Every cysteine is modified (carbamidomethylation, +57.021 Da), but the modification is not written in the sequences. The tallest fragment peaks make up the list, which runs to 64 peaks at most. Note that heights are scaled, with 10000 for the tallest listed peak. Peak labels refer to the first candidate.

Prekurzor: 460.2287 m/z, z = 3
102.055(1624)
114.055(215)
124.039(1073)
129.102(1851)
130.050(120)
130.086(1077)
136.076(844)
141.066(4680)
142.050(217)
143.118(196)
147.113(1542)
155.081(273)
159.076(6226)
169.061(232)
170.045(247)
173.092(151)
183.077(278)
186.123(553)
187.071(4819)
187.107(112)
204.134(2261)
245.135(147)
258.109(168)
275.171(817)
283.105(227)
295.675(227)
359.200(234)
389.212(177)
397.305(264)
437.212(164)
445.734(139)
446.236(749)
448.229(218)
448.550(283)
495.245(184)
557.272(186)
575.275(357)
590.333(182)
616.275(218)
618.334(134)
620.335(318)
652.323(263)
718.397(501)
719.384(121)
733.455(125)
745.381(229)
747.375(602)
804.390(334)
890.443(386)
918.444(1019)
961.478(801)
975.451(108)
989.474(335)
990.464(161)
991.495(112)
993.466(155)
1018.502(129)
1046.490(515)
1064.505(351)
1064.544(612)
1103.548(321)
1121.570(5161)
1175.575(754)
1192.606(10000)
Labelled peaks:
m/z 147.11: y1
m/z 204.13: y2
m/z 275.17: y3
m/z 389.21: y4
m/z 446.24: y5
m/z 575.28: y6
m/z 745.38: y8
m/z 1064.54: y10
m/z 1121.57: y11
m/z 1192.61: y12
m/z 187.07: b2
m/z 258.11: b3
m/z 990.46: b10
m/z 129.10: y1-H2O
m/z 130.09: y1-NH3
m/z 186.12: y2-H2O
m/z 187.11: y2-NH3
m/z 557.27: y6-H2O
m/z 1103.55: y11-H2O
m/z 1175.58: y12-NH3
m/z 652.32: y13-H2O++
m/z 169.06: b2-H2O
m/z 159.08: a2
m/z 448.23: AGYR internal
m/z 102.06: E immonium
m/z 136.08: Y immonium
Assignment: GEAGYRGLEGNAGK
Match probability: 99%
Monoisotopic mass: 1377.6637 Da
Share of listed intensity explained: 72%
Bonds covered: 10 of 13
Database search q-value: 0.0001
Protein's organism: Danio rerio
Precursor neutral mass: 1377.664 Da

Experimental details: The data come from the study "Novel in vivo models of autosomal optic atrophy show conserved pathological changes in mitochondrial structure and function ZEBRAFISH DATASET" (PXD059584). The analysed material came from Danio rerio. Sample conditions: material: larval heads. Proteolysis: trypsin. Measurements were performed with Q Exactive as the instrument. Fragment peaks have been charge-reduced to 1+ wherever their charge could be determined.